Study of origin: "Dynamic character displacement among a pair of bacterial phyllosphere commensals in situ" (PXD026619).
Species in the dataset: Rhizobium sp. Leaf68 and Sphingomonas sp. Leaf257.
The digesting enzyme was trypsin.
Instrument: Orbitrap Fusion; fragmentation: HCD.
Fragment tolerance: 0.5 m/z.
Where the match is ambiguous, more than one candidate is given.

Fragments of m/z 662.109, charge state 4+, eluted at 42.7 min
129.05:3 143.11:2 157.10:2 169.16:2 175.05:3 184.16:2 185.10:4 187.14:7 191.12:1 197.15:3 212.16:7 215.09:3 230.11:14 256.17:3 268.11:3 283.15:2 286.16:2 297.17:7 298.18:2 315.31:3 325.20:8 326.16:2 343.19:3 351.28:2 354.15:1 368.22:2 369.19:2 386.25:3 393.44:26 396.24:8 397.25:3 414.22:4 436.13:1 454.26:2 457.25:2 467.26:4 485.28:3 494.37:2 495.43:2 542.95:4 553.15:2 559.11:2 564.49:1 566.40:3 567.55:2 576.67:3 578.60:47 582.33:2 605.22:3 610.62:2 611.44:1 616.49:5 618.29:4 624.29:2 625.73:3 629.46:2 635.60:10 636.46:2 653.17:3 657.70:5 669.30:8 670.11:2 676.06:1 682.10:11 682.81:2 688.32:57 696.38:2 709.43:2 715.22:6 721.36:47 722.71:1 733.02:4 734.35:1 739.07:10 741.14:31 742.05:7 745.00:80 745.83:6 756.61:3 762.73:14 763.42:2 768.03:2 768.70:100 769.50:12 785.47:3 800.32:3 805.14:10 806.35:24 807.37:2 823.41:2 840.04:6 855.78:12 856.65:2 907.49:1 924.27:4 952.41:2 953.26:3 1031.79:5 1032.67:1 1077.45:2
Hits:
#1 GATLAAVGTGHTKPIDAPSDGVQAVRR (prob. 0.99)
Mods: none | Theoretical neutral mass: 2644.4045 Da | Bond coverage: 13 of 26 | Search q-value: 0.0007 | Measured neutral mass: 2644.407 Da | Stretches of unproven order: G1-A2, G8-T9, G10-H11, P14-D16, A17-D20, G21-R26
Annotation: 129.05 b2+; 175.05 y1+; 212.16 b3-H2O+; 230.11 b3+; 325.20 b4-H2O+; 343.19 b4+; 393.44 y7++; 396.24 b5-H2O+; 397.25 b5-H2O+ iso1; 414.22 b5+; 467.26 b6-H2O+; 485.28 b6+; 566.40 b7-H2O+; 578.60 y11++; 635.60 y18+++; 682.10 y20-H2O+++; 688.32 b15++ or y20+++; 721.36 y21+++; 739.07 y22-H2O+++ or y22-NH3+++; 741.14 y14++; 745.00 y22+++; 768.70 y23+++; 785.47 y7+; 805.14 y15++; 806.35 y24+++; 855.78 y16++; 1031.79 y20++